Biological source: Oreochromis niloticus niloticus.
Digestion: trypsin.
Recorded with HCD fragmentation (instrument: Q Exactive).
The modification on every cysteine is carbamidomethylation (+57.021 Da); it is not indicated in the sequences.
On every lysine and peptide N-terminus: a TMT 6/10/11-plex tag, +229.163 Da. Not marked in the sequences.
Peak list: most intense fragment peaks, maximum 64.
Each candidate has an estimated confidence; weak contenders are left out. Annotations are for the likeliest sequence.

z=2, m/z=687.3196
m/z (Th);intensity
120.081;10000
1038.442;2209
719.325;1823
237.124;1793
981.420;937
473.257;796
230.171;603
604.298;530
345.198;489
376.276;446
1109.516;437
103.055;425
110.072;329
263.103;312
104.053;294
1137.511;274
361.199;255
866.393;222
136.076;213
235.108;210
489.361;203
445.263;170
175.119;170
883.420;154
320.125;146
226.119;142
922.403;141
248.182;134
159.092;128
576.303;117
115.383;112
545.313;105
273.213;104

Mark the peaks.
y2 +FA = 237.12, b1 +D = 345.20, b2 +Q = 473.26, b3 +M = 604.30, b4 +D = 719.33, b5 +F = 866.39, b6 +D = 981.42, b7 +G = 1038.44, b8 +V = 1137.51, a2 = 445.26, a3 = 576.30, a8 = 1109.52, internal DF-CO = 235.11, internal DF = 263.10, internal FDG = 320.13, imm M = 104.05, imm F = 120.08, whole tag = 230.17

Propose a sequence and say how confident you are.
DQMDFDGVFA (prob. 0.99)

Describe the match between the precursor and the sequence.
Compared with the calculated m/z (687.3159), the error amounts to +5.4 ppm.

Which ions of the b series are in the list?
b1, b2, b3, b4, b5, b6, b7 and b8.

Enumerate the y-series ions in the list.
y2.

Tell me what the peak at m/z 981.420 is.
That peak, m/z 981.420, is b6: the first 6 residues (DQMDFD), charge 1+.